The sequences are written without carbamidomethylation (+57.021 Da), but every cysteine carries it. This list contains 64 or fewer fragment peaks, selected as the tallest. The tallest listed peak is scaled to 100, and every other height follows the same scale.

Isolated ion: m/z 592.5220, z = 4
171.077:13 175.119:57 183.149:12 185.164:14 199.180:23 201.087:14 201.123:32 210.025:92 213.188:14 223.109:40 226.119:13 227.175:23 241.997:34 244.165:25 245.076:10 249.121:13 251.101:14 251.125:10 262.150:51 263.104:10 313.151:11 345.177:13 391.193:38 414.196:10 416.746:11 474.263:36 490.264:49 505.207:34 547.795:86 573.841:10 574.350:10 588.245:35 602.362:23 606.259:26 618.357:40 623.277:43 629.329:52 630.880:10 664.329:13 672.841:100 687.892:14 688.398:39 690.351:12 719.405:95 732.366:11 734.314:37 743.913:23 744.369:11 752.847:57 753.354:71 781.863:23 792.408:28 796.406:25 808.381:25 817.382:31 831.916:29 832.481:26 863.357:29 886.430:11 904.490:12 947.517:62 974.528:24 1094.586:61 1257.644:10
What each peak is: y1 = 175.119, y2 = 262.150, y3 = 391.193, y4 = 490.264, y5 = 618.357, y6 = 719.405, y7 = 832.481, y7^2 = 416.746, y8 = 947.517, y8^2 = 474.263, y9 = 1094.586, y9^2 = 547.795, y10 = 1257.644, y10^2 = 629.329, y11^2 = 672.841, y13^2 = 817.382, b3 = 345.177, b4 = 505.207, b5 = 606.259, b6 = 734.314, b7 = 863.357, y11-17^2 = 664.329, y13-18^2 = 808.381, b2-18 = 226.119, b5-18 = 588.245, internal-SY-28 = 223.109, internal-SY = 251.101, internal-FN(deam) = 263.104
Best hit: KDTCTQECSYFN(deam)ITKVESR (prob. 99%)
Mods: deamidation on N12 | Calculated monoisotopic mass: 2366.0519 Da | Mass error: +3.0 ppm | Matched intensity: 57% | Cleavages seen: 16 of 18 | Protein: Integrin beta-1 (ITGB1, P05556) | Neutral mass: 2366.059 Da | Residues the ladder does not order: K1-T3

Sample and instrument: Origin (species): Homo sapiens. Digestion enzyme: trypsin. Fragmentation type: HCD.